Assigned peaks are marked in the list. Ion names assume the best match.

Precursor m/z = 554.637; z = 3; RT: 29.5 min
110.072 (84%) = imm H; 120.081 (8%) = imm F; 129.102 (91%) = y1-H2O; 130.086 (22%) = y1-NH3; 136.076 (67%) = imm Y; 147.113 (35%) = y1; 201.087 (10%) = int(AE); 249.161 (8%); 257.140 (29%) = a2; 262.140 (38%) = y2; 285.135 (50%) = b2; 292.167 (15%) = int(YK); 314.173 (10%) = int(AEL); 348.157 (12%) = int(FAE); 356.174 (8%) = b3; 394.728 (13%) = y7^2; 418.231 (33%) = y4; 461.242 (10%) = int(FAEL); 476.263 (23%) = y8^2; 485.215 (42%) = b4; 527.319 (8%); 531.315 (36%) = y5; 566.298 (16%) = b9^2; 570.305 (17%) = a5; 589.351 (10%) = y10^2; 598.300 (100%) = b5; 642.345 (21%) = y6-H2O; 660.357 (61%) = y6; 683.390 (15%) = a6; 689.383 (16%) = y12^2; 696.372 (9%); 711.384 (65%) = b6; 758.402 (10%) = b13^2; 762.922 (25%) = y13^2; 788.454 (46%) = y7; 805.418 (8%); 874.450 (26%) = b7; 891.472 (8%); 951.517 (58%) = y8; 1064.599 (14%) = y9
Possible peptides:
  HFAELIYKEIGVDK - confident, 99%
PTMs: none
Formula: C78H120N18O22
Theoretical neutral mass: 1660.8825 Da
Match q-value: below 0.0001
Taxon: Methanococcus maripaludis
Precursor neutral mass: 1660.889 Da
Residues whose order the peaks leave open: G11-V12

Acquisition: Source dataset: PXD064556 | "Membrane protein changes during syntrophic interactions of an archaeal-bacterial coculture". The study's record names Nitratidesulfovibrio vulgaris str. Hildenborough and Methanococcus maripaludis S2. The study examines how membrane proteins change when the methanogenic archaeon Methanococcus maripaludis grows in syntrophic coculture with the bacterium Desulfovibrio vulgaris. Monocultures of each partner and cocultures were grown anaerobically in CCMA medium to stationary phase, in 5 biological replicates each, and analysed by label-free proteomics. Experimental condition: treatment: monoculture; material: whole cells; medium: CCMA medium, anaerobic, 37 °C; time: stationary phase. The sample was digested using trypsin. For these measurements the instrument was Orbitrap Exploris 480 and fragmentation was done by HCD.